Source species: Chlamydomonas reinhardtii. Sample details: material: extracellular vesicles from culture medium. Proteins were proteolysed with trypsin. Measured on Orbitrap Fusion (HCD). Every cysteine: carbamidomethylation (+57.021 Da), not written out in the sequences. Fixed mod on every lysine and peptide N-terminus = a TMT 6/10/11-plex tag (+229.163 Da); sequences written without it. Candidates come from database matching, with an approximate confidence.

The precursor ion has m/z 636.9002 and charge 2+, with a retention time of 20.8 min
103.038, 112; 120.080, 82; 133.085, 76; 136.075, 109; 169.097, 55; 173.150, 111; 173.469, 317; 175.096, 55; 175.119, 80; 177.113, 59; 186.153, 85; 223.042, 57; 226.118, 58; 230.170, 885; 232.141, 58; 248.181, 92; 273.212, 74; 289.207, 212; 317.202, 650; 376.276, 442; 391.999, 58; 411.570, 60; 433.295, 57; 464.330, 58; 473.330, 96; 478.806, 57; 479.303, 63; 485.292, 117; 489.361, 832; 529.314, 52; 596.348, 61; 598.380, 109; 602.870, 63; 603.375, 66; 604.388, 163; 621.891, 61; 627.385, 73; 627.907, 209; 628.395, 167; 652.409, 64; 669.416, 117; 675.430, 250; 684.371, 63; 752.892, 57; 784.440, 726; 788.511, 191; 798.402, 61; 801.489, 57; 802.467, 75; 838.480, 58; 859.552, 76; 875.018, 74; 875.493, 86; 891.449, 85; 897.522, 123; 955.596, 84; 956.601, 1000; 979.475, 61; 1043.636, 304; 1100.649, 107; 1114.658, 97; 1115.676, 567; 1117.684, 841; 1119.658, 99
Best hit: SPALADIK, 99%
Monoisotopic mass: 1271.7855 Da; Precursor error: +0.3 ppm; Backbone bonds with an ion: 7 of 7; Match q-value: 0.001; Source protein: Uncharacterized protein (CHLRE_17g699050v5, A0A2K3CNU2)
Matched peaks: y7 956.60, whole tag 230.17, y2 489.36, b6 784.44, b1 317.20, y1 376.28, y4 675.43, a1 289.21, precursor-H2O^2 627.91, y5 788.51, precursor-NH3^2 628.40, y3 604.39, b7 897.52, b5 669.42, b3 485.29, b4 598.38, y6 859.55, y7^2 isotope 479.30, y7^2 478.81, internal PA 169.10